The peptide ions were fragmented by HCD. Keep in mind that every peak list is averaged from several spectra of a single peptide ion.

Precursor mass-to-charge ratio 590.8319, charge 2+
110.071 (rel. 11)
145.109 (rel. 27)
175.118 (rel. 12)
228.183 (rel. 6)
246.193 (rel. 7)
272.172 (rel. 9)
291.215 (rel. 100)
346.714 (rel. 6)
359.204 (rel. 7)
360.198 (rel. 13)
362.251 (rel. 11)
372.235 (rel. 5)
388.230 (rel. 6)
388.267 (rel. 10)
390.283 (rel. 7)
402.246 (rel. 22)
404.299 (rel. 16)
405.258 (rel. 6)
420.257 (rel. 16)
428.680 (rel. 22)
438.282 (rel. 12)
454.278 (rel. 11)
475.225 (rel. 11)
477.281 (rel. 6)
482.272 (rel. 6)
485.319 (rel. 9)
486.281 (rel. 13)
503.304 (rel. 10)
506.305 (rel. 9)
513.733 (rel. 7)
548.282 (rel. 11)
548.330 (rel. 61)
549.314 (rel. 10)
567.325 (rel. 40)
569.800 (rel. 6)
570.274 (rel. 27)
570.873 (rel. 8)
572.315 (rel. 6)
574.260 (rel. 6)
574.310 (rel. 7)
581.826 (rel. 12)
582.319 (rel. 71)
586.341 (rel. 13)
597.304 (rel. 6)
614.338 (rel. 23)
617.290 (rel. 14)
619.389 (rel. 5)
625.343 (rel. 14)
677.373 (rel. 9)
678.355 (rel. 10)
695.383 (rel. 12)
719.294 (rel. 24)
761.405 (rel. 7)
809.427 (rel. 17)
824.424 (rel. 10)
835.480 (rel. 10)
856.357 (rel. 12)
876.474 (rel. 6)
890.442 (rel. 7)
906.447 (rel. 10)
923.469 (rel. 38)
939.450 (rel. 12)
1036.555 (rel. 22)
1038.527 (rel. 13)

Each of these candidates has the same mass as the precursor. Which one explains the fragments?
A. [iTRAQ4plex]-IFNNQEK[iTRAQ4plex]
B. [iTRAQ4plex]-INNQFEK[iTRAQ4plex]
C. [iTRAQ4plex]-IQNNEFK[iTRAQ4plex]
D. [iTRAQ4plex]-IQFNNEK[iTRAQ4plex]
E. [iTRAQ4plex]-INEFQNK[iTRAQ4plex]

Answer: B, [iTRAQ4plex]-INNQFEK[iTRAQ4plex].

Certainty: 99%
Peak assignments: 291.22 is y1 +K[iTRAQ4plex]; 420.26 is y2 +E; 567.33 is y3 +F; 695.38 is y4 +Q; 809.43 is y5 +N; 923.47 is y6 +N; 372.24 is b2 +[iTRAQ4plex]-IN; 486.28 is b3 +N; 614.34 is b4 +Q; 761.41 is b5 +F; 890.44 is b6 +E; 402.25 is y2-H2O; 549.31 is y3-H2O; 677.37 is y4-H2O; 678.36 is y4-NH3; 906.45 is y6-NH3; 597.30 is b4-NH3; 586.34 is a4; 581.83 is prec-H2O^2; 582.32 is prec-NH3^2; 145.11 is cleaved tag